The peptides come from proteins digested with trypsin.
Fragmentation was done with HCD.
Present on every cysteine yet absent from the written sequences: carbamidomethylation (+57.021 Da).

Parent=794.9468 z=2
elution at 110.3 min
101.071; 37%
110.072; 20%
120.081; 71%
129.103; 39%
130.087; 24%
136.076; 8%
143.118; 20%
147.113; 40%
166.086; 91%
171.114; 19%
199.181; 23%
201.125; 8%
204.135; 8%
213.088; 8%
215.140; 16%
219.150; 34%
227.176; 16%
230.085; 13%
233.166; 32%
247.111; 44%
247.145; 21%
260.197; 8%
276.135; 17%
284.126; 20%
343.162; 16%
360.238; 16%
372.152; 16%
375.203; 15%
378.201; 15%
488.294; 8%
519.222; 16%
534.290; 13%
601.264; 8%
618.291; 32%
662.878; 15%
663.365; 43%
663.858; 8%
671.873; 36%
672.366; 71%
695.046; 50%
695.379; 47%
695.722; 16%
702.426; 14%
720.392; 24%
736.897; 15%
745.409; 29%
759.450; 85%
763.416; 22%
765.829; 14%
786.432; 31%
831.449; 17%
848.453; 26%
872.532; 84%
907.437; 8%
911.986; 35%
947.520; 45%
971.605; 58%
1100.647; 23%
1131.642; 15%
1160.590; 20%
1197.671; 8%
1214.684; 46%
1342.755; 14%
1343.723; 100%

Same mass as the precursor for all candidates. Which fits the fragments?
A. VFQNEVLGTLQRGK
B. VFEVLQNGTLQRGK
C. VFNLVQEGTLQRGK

Result: A, VFQNEVLGTLQRGK.

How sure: 0.99
Labelled peaks:
  101.071 immonium Q
  120.081 immonium F
  129.103 y1-H2O+
  130.087 y1-NH3+
  143.118 internal LG-CO
  147.113 y1+
  171.114 internal LG
  204.135 y2+
  215.140 internal TL
  219.150 a2+
  247.145 b2+
  276.135 internal FQ
  343.162 internal NEV
  360.238 y3+
  372.152 internal QNE
  375.203 b3+
  488.294 y4+
  519.222 internal FQNE
  601.264 b5-NH3+
  618.291 b5+
  662.878 y12-H2O++
  663.365 y12-NH3++
  671.873 y12++
  702.426 y6+
  736.897 y13-NH3++
  745.409 y13++
  759.450 y7+
  786.432 prec-NH3++
  872.532 y8+
  971.605 y9+
  1100.647 y10+
  1197.671 y11-NH3+
  1214.684 y11+
  1342.755 y12+